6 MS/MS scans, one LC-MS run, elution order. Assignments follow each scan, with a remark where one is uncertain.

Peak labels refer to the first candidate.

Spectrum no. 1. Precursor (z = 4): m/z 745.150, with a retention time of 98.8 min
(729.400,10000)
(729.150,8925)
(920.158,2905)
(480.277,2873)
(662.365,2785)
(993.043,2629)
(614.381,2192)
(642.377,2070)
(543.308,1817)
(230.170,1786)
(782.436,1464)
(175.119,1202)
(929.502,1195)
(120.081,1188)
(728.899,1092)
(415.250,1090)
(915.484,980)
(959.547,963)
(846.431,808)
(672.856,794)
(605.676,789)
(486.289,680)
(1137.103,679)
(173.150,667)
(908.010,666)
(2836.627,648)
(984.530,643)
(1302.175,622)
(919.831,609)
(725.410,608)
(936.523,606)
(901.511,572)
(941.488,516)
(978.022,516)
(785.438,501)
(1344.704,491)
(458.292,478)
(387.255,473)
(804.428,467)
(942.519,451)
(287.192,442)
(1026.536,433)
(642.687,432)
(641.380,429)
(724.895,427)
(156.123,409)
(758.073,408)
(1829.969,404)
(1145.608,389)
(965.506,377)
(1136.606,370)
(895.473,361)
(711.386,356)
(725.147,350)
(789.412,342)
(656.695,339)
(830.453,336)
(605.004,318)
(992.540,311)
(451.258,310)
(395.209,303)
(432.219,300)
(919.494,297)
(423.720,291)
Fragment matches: imm(F) (120.081); y1 (175.119); whole tag (230.170); b1 (287.192); a2 (387.255); b2 (415.250); y4 (432.219); a3 (458.292); y7^2+ (480.277); b3 (486.289); b4 (543.308); y14^3+ (605.676); a5 (614.381); int(P(+15.99)GP(+15.99)K(+229.16)) (641.380); b5 (642.377); y16^3+ (662.365); y12^2+ (672.856); y17^3+ (711.386); b6-CH4SO (725.410); prec-CH4SO^4+ (729.150); prec-CH4SO^4+ isotope (729.400); b7-CH4SO (782.436); int(P(+15.99)GK(+229.16)AGE) (785.438); b6 (789.412); b7 (846.431); y14^2+ (908.010); b8-CH4SO (929.502); y15^2+ (936.523); y7-NH3 (942.519); y7 (959.547); y16-NH3^2+ (984.530); y16^2+ (993.043); y9 (1145.608); y12 (1344.704)
First choice: (+229.16)-GQAGVM(+15.99)GFP(+15.99)GP(+15.99)K(+229.16)GAAGEP(+15.99)GK(+229.16)AGER
Probability correct: 75%
Other possibilities: anything else, 25%

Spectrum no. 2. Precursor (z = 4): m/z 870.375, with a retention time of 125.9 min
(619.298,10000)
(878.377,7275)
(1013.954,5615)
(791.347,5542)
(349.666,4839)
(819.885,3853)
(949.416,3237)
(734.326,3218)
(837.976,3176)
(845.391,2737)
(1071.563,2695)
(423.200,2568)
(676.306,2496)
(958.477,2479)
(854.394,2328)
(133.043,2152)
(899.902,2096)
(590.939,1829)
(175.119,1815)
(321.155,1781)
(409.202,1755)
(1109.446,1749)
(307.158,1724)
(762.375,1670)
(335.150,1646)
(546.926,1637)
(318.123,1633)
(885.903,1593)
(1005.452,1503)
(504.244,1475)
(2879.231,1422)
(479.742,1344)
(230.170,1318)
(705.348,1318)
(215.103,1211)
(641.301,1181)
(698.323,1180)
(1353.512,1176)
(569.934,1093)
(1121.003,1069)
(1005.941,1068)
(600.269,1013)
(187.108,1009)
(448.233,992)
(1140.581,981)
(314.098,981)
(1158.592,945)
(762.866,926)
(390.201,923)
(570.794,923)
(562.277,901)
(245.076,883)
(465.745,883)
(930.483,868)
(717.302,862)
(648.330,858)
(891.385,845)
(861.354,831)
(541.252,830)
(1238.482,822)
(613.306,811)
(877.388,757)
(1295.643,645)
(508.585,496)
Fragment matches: imm(C(cam)) (133.043); y1 (175.119); int(DV-CO) (187.108); int(DV) (215.103); whole tag (230.170); int(DE) (245.076); y2-NH3 (318.123); b3^2+ (321.155); y2 (335.150); b4^2+ (349.666); b1 (390.201); b5^2+ (423.200); y3 (448.233); b6^2+ (479.742); b2 (504.244); b11^3+ (508.585); b12^3+ (546.926); y4 (562.277); b8-H2O^2+ (570.794); b13^3+ (600.269); a3 (613.306); y5 (619.298); b3 (641.301); b9^2+ (648.330); b15^3+ (676.306); b4 (698.323); b10^2+ (705.348); y6-NH3 (717.302); y6 (734.326); b11^2+ (762.375); y7 (791.347); b12^2+ (819.885); b5 (845.391); y8-NH3 (861.354); y8 (878.377); b13-NH3^2+ (891.385); b13^2+ (899.902); a6 (930.483); y9 (949.416); b6 (958.477); b15-NH3^2+ (1005.452); b15^2+ (1013.954); b7 (1071.563); y10 (1109.446); b17^2+ (1121.003); b8-H2O (1140.581); b8 (1158.592); y11 (1238.482); b9 (1295.643); y12 (1353.512)
First choice: (+229.16)-C(+57.02)NHGFILSHNNDC(+57.02)IDVDEC(+57.02)ASGN(+0.98)GNLC(+57.02)R
Probability correct: 99%
Monoisotopic mass: 3477.4757 Da; Share of listed intensity explained: 83%; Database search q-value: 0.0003; Stretches of unproven order: I14-D15

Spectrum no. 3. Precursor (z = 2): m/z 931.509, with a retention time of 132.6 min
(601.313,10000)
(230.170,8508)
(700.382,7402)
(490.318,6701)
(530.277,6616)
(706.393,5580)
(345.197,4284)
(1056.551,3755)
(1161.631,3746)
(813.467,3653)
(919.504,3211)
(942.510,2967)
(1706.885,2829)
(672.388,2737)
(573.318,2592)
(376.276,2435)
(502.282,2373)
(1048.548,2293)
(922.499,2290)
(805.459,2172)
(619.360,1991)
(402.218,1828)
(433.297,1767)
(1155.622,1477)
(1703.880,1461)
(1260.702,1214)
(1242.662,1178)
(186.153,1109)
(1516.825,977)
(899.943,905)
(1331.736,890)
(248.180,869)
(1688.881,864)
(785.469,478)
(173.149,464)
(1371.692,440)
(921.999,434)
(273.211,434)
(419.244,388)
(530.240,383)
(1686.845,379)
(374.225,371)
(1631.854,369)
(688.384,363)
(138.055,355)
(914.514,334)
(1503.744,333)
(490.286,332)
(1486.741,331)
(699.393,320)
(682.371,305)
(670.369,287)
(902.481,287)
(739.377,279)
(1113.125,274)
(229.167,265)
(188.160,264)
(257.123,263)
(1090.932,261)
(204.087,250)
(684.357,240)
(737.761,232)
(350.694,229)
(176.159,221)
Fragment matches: whole tag (230.170); int(GQA) (257.123); b1 (345.197); a2 (374.225); y1 (376.276); b2 (402.218); y2 (433.297); y3 (490.318); a3 (502.282); b3 (530.277); a4 (573.318); b4 (601.313); y4 (619.360); a5 (672.388); b5-H2O (682.371); y5-H2O (688.384); b5 (700.382); y5 (706.393); a6 (785.469); y6 (805.459); b6 (813.467); y7-NH3 (902.481); a7 (914.514); y7 (919.504); prec-H2O^2+ (921.999); prec-NH3^2+ (922.499); b7 (942.510); y8 (1048.548); b8 (1056.551); b9 (1155.622); y9 (1161.631); b10 (1242.662); y10 (1260.702); y11 (1331.736); b11 (1371.692); y13 (1516.825)
First choice: (+229.16)-DGQAVLENVSEGGK(+229.16) isolated at M+1
Probability correct: 99%
Monoisotopic mass: 1859.9995 Da; Share of listed intensity explained: 87%; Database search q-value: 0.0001; Stretches of unproven order: none

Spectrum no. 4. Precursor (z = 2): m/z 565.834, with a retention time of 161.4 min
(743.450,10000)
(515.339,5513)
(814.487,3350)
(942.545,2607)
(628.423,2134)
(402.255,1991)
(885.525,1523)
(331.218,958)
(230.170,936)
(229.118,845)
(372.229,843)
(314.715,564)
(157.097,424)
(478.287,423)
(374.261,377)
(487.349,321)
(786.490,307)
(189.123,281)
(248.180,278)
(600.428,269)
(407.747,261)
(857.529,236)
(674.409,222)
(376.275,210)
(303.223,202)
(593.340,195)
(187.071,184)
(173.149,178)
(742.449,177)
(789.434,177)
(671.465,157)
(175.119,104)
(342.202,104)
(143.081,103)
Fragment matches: int(AA) (143.081); int(GV) (157.097); int(DA) (187.071); y2 (189.123); int(LD) (229.118); whole tag (230.170); a1 (303.223); b1 (331.218); int(LLD) (342.202); a2 (374.261); b2 (402.255); a3 (487.349); b3 (515.339); a4 (600.428); b4 (628.423); b5 (743.450); a6 (786.490); b6 (814.487); a7 (857.529); b7 (885.525); b8 (942.545)
First choice: (+229.16)-TALLDAAGVA
Probability correct: 99%
Monoisotopic mass: 1129.6546 Da; Share of listed intensity explained: 90%; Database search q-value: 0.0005; Stretches of unproven order: V9-A10

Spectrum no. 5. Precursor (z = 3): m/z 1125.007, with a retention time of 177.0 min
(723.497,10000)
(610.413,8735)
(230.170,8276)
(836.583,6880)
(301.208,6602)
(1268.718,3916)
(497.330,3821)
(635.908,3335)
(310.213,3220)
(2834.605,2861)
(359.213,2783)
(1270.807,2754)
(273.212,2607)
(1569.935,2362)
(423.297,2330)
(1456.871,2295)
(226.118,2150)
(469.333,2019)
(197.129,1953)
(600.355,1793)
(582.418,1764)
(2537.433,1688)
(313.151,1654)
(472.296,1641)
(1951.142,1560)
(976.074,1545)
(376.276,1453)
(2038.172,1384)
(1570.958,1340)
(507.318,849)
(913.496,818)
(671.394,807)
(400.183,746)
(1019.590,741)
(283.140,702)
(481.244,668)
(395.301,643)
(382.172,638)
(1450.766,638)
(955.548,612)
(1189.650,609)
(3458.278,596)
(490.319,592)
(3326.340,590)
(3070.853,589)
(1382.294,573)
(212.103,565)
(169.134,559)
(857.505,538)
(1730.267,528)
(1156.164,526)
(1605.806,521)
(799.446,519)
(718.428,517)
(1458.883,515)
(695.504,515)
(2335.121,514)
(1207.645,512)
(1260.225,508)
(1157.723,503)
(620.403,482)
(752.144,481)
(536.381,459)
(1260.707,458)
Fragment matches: int(PV-CO) (169.134); int(PV) (197.129); int(PN) (212.103); int(PQ) (226.118); whole tag (230.170); a1 (273.212); int(PNA) (283.140); b1 (301.208); int(PVI) (310.213); int(PQS) (313.151); y1 (376.276); int(PQSS) (400.183); int(PVII) (423.297); a3 (469.333); y2 (490.319); b3 (497.330); int(PVIII) (536.381); a4 (582.418); b4 (610.413); y9^2+ (635.908); a5 (695.504); y4 (718.428); b5 (723.497); b6 (836.583); y5-NH3 (857.505); y16^2+ (976.074); y17^2+ (1019.590); y20^2+ (1156.164); y8 (1157.723); y22^2+ (1268.718); y9 (1270.807); y11 (1456.871); y16 (1951.142); y17 (2038.172)
First choice: (+229.16)-APVIIIPQSSVSPNAVIADLGLIRVENK(+229.16) isolated at M+1
Probability correct: 99%
Monoisotopic mass: 3370.9958 Da; Share of listed intensity explained: 76%; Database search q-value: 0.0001; Stretches of unproven order: P2-V3, P7-Q8, S9-V11, P13-I17, A18-D19, G21-R24, V25-E26

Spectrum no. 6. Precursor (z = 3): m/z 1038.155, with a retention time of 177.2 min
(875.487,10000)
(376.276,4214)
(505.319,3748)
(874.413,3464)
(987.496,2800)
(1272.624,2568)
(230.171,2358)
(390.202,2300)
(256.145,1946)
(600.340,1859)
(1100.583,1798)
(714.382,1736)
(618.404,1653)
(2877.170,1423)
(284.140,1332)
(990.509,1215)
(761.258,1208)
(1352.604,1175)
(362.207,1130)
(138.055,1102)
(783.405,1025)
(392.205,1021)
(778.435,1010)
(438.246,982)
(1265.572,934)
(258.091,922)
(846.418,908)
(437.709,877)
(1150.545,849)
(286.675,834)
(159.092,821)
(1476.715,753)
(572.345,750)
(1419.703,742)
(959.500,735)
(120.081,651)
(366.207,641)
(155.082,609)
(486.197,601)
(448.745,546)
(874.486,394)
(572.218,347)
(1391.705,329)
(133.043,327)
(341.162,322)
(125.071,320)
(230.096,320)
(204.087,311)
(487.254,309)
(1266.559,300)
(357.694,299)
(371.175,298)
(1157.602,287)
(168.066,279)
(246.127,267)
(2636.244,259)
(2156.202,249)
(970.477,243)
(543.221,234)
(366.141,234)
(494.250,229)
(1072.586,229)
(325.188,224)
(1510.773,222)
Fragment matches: imm(F) (120.081); imm(C(cam)) (133.043); int(GP) (155.082); imm(W) (159.092); int(PC(+57.02)-CO) (230.096); whole tag (230.171); int(PW-CO) (256.145); int(PC(+57.02)) (258.091); int(PW) (284.140); int(PIN) (325.188); int(GPW) (341.162); a1 (362.207); int(PWS) (371.175); y1 (376.276); b1 (390.202); y5^2+ (438.246); int(PWSD) (486.197); b2 (487.254); y2 (505.319); a3 (572.345); b3 (600.340); y3 (618.404); b4 (714.382); int(PWSDC(+57.02)D) (761.258); y4 (778.435); a5 (846.418); b5 (874.413); y5 (875.487); a6 (959.500); b6-NH3 (970.477); b6 (987.496); y6 (990.509); a7 (1072.586); b7 (1100.583); y7 (1150.545); b8 (1157.602); y8 (1265.572); b9 (1272.624); y9 (1352.604); a10 (1391.705); b10 (1419.703); b11 (1476.715)
First choice: (+229.16)-C(+57.02)PINC(+57.02)LLGDFGPWSDC(+57.02)DPC(+57.02)IEK(+229.16) isolated at M+1
Probability correct: 99%
Monoisotopic mass: 3110.4376 Da; Share of listed intensity explained: 84%; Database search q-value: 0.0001; Stretches of unproven order: P12-W13

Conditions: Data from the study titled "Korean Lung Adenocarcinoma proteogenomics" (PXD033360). In terms of species, the sample is from Homo sapiens. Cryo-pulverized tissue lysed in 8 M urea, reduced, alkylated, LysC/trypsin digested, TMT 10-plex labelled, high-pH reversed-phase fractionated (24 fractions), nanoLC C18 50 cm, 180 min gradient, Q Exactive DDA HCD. Conditions of this sample: material: lung tissue; clinical group: never-smoker lung adenocarcinoma without EGFR or ALK alteration; extract: tryptic peptides, high-pH reversed-phase fraction, global proteome; fraction: 22. Proteins were digested with trypsin. Spectra were recorded on Q Exactive using HCD fragmentation.